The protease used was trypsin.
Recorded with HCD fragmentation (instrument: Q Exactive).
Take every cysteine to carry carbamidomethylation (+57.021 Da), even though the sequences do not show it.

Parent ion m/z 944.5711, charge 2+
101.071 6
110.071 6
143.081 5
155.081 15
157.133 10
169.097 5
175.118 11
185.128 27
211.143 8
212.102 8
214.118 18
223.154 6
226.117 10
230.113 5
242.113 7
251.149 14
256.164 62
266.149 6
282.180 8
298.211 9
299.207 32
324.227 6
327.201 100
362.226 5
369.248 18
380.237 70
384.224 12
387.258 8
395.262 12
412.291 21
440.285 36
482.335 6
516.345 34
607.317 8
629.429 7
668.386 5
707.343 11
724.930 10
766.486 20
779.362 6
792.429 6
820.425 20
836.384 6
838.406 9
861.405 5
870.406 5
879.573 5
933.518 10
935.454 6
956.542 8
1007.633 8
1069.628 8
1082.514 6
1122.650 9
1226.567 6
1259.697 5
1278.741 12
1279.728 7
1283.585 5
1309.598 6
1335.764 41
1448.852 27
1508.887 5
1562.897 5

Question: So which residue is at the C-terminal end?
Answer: Lysine, written K.

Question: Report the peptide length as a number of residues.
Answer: Peptide length = 19 residues.

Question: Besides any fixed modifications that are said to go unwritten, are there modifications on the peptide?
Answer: Yes, as follows: a heavy SILAC label on K15 and a heavy SILAC label on K19.

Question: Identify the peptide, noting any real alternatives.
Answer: LAAAILGGVDQIHIK[+8.0142]PGAK[+8.0142]
P(correct): 0.99
Next best: none

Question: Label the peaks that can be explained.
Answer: immonium Q 101.071 | immonium H 110.071 | internal-AA 143.081 | internal-PG 155.081 | a2 157.133 | b2 185.128 | internal-AAA 214.118 | internal-IH-CO 223.154 | internal-PGA 226.117 | internal-IH 251.149 | b3 256.164 | internal-AIL 298.211 | a4 299.207 | b4 327.201 | y4-H2O 362.226 | internal-AAIL 369.248 | y4 380.237 | internal-HIK[+8.0142] 387.258 | a5 412.291 | b5 440.285 | y5 516.345 | y6 629.429 | y13++ 668.386 | y14++ 724.930 | b9 766.486 | y8 879.573 | y9 1007.633 | b12 1122.650 | b13 1259.697 | y12 1278.741 | y13 1335.764 | y14 1448.852 | b15 1508.887

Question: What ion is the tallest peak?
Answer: The ion at m/z 327.201 is b4, corresponding to the first 4 residues (LAAA), charge 1+.